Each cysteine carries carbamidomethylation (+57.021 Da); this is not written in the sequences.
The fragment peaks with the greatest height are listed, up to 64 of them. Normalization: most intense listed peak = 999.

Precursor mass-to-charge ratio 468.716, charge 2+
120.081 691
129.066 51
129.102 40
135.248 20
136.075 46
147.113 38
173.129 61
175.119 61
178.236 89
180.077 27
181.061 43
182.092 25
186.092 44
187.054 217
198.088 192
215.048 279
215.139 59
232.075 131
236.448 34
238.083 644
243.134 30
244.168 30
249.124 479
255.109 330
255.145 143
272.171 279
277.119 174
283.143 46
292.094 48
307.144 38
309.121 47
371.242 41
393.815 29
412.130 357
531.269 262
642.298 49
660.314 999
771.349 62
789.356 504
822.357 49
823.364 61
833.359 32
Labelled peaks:
m/z 175.119: y1
m/z 272.171: y2
m/z 371.242: y3
m/z 531.269: y4
m/z 660.314: y5
m/z 789.356: y6
m/z 277.119: b2
m/z 255.145: y2-NH3
m/z 642.298: y5-H2O
m/z 771.349: y6-H2O
m/z 249.124: a2
m/z 120.081: imm F
Potential peptides: {"FEECVPR": 0.99}
Elemental formula: C40H61N11O13S | Matched intensity: 54% | Bond coverage: 6 of 6 | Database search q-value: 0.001 | Observed mass: 935.417 Da | Residues the ladder does not order: none

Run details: The study's record names Spodoptera frugiperda and Trichoplusia ni. Sample conditions: strain: High Five; material: cells; extract: tryptic peptides, high pH reversed-phase prefractionated; method: MaxQuant Andromeda peak list, HCD FTMS. Enzyme used for proteolysis: trypsin. The peak lists were processed by MaxQuant, which moves fragments of known charge to their 1+ m/z.